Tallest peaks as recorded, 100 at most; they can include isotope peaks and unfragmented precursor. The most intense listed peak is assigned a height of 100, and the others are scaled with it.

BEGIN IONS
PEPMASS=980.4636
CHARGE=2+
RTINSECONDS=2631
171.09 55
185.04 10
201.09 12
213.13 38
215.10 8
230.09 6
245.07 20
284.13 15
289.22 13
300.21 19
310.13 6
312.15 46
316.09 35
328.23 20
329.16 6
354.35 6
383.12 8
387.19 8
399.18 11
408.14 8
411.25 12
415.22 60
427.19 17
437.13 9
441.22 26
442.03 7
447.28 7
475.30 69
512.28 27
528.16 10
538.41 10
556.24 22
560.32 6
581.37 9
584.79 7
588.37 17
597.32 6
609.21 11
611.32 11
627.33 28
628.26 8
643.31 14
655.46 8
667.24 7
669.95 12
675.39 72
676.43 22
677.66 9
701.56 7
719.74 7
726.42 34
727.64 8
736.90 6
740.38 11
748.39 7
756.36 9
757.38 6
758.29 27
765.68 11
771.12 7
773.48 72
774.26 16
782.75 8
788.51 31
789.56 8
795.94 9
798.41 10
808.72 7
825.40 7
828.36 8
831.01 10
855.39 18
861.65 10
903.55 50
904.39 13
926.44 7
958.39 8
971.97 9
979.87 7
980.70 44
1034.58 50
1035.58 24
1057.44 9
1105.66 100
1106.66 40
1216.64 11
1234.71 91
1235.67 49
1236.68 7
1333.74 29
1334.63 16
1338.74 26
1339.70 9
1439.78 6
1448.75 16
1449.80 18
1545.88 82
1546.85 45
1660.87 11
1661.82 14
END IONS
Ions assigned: 289.22 [y3], 475.30 [y5], 588.37 [y6], 675.39 [y7], 788.51 [y8], 903.55 [y9], 1034.58 [y10], 1105.66 [y11], 1234.71 [y12], 1333.74 [y13], 1448.75 [y14], 1545.88 [y15], 773.48 [y15²⁺], 1660.87 [y16], 831.01 [y16²⁺], 171.09 [b2], 300.21 [b3], 415.22 [b4], 512.28 [b5], 627.33 [b6], 726.42 [b7], 855.39 [b8], 926.44 [b9], 1057.44 [b10], 1216.64 [y12-H2O], 387.19 [a4], 628.26 [b6+i], 676.43 [y7+i], 789.56 [y8+i], 904.39 [y9+i], 1035.58 [y10+i], 1106.66 [y11+i], 1235.67 [y12+i], 1334.63 [y13+i], 1546.85 [y15+i]
Peptide: VAEDPDVEAMDISIGEAAK, high
Mass error: -0.8 ppm; Matched intensity: 60%; Cleavages seen: 14 of 18; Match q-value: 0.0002; Measured neutral mass: 1958.913 Da; Order not shown by the fragments: V1-A2, G15-E16, A17-K19

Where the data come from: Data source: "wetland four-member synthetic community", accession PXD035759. Sample details: organism: Ruminiclostridium cellulolyticum + Desulfovibrio vulgaris + Methanospirillum hungatei + Methanosaeta concilii; strain: H10 + Hildenborough + JF-1 + GP6; material: cells (quad-culture cell pellet); medium: modified VM medium with 10 g/L cellulose. The sample was digested using trypsin. The peptide ions were fragmented by HCD; the mass spectrometer was LTQ Orbitrap Elite. The fragment scans are low resolution (about ±0.5 m/z).